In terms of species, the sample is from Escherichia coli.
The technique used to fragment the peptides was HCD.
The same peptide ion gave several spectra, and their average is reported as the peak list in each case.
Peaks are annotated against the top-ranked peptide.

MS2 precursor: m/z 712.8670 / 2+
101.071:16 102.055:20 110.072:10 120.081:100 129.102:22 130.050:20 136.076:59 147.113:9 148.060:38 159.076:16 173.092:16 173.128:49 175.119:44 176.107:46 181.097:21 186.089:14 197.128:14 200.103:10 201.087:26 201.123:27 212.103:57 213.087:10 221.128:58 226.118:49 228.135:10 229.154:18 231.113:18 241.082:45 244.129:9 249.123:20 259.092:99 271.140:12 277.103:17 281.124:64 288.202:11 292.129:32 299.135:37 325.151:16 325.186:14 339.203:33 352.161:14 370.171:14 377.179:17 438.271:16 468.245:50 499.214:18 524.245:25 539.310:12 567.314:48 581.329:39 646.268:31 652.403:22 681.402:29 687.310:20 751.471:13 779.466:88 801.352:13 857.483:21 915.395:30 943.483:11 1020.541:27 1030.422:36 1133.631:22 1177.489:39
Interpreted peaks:
* 259.092 = y2-H2O
* 779.466 = b7
* 281.124 = PNS-H2O internal
* 468.245 = PQLE internal
* 567.314 = b5
* 581.329 = PQLEI internal
* 148.060 = y1
* 299.135 = PNS internal
* 339.203 = PQL internal
* 646.268 = y6
* 102.055 = E immonium
* 130.050 = y1-H2O
* 499.214 = PNSAE internal
* 277.103 = y2
* 438.271 = b4
* 101.071 = Q immonium
* 370.171 = PNSA internal
* 197.128 = b2
* 325.186 = b3
* 751.471 = a7
Suggested sequence: VPQLEIVPNSAEE, 99%
Modified residues: none | Formula: C62H101N15O23 | Calculated mass: 1423.7195 Da | Bonds covered: 7 of 12 | Order not shown by the fragments: V1-P2, I6-V7, P8-A11